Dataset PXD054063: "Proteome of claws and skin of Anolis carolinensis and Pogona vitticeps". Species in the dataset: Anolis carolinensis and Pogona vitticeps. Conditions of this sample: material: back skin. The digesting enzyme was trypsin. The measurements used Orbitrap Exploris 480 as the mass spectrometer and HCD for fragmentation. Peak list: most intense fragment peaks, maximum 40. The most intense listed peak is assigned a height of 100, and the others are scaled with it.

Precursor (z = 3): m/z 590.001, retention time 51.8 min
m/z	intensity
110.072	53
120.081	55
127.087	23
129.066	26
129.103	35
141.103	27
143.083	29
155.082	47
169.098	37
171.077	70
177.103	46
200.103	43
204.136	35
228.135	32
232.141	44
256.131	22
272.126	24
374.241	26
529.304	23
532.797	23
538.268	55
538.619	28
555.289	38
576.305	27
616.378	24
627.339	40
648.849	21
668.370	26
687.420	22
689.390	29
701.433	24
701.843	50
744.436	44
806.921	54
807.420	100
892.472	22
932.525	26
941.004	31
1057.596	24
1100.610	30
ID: GAAQNIIPASTGAAK(carb)AVGK
Est. probability: 90%
Also possible: none found
Theoretical neutral mass: 1766.9639 Da
Intensity explained: 34%
Cleavages seen: 10 of 18
From protein: Glyceraldehyde-3-phosphate dehydrogenase (GAPDH, A0A6J0UNX2)
Protein positions: 199-217
Taxon: Pogona vitticeps
Precursor neutral mass: 1766.981 Da
Order taken from the database: G1-A2, Q4-I6, P8-A9, S10-T11, A14-K15, A16-V17, G18-K19
Peaks accounted for:
110.072	53	none
120.081	55	none
127.087	23	none
129.066	26	b2
129.103	35	y1-H2O
141.103	27	none
143.083	29	none
155.082	47	none
169.098	37	none
171.077	70	none
177.103	46	none
200.103	43	b3
204.136	35	y2
228.135	32	AVG internal
232.141	44	none
256.131	22	PAS internal
272.126	24	none
374.241	26	y4
529.304	23	none
532.797	23	none
538.268	55	b6-NH3
538.619	28	none
555.289	38	b6
576.305	27	none
616.378	24	y6
627.339	40	none
648.849	21	none
668.370	26	b7
687.420	22	y7
689.390	29	none
701.433	24	none
701.843	50	none
744.436	44	y8
806.921	54	none
807.420	100	none
892.472	22	none
932.525	26	y10
941.004	31	none
1057.596	24	none
1100.610	30	y12